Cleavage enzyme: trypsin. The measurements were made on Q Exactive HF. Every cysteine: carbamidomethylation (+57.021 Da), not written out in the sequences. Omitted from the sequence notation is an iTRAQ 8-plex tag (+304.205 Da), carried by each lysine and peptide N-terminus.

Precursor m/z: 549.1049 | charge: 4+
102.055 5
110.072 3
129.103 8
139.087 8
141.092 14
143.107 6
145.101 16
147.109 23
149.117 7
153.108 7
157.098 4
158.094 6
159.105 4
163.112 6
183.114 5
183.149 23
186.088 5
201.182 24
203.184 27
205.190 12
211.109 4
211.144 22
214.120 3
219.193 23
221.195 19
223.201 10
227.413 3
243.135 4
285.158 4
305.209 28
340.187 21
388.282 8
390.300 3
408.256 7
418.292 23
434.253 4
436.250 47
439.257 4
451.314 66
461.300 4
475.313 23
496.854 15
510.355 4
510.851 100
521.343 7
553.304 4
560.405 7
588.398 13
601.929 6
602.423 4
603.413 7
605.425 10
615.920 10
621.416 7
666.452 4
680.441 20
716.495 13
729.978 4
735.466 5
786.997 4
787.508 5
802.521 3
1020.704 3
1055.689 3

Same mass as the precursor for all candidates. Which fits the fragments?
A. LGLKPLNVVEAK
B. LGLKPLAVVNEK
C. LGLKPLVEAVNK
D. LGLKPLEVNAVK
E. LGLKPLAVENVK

It's D: LGLKPLEVNAVK.

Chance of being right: 99%
Assignments: y_1 (451.31) | y_3 (621.42) | y_4 (735.47) | b_1 (418.29) | b_2 (475.31) | b_3 (588.40) | b_4 (1020.70) | b_4^2+ (510.85) | b_6^2+ (615.92) | b_7^2+ (680.44) | b_8^2+ (729.98) | b_9^2+ (787.00) | y_3-H2O (603.41) | a_1 (390.30) | a_3 (560.41) | internal-PLE (340.19) | E immonium (102.06) | tag ion (305.21)